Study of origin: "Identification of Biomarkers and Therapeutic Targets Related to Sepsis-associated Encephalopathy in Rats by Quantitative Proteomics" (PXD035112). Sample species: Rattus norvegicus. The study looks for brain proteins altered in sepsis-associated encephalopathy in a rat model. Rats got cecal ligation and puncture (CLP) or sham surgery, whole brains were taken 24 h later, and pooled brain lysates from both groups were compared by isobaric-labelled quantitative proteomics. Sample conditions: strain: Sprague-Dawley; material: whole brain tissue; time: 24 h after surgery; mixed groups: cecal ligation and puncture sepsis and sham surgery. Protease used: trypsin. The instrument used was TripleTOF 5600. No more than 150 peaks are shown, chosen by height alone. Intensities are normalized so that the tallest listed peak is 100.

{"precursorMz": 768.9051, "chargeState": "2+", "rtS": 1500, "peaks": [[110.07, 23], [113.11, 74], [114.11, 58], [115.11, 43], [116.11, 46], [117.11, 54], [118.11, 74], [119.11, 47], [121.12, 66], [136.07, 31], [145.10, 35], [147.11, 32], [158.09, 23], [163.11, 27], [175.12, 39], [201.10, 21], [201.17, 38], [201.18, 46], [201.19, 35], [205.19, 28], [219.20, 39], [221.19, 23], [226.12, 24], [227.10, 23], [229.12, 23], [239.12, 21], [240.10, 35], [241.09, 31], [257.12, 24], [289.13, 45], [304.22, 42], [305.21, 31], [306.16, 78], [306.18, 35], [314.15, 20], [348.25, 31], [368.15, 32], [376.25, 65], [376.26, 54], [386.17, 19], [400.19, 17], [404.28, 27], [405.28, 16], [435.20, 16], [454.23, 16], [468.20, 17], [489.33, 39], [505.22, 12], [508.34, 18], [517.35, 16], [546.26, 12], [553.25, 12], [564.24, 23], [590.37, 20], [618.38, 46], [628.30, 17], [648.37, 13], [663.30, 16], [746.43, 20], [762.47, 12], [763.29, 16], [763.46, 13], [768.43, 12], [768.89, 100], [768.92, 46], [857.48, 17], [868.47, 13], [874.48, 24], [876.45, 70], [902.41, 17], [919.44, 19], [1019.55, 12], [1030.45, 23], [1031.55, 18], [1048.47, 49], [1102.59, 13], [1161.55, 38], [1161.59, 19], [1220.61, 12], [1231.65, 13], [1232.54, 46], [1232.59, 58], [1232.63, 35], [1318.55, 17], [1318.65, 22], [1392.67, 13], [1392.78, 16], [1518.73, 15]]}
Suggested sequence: [+304.2054]-ALEQQVEEMR (99%)
PTMs: an iTRAQ 8-plex tag on the N-terminus; Bond coverage: 9 of 9; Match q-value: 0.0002; From protein: Myosin-10 (Myh10, Q9JLT0); Precursor neutral mass: 1535.796 Da
Assigned peaks:
y(1): 175.12
y(2): 306.16
y(3): 435.20
y(4): 564.24
y(5): 663.30
y(7): 919.44
y(8): 1048.47
y(9): 1161.55
b(1): 376.25
b(2): 489.33
b(3): 618.38
b(4): 746.43
b(5): 874.48
b(7): 1102.59
b(8): 1231.65
y(1)-NH3: 158.09
y(2)-NH3: 289.13
y(7)-NH3: 902.41
y(8)-H2O: 1030.45
b(5)-NH3: 857.48
a(1): 348.25
a(3): 590.37
cleaved tag: 305.21
tag reporter: 113.11
tag reporter: 114.11
tag reporter: 115.11
tag reporter: 116.11
tag reporter: 117.11
tag reporter: 118.11
tag reporter: 119.11
tag reporter: 121.12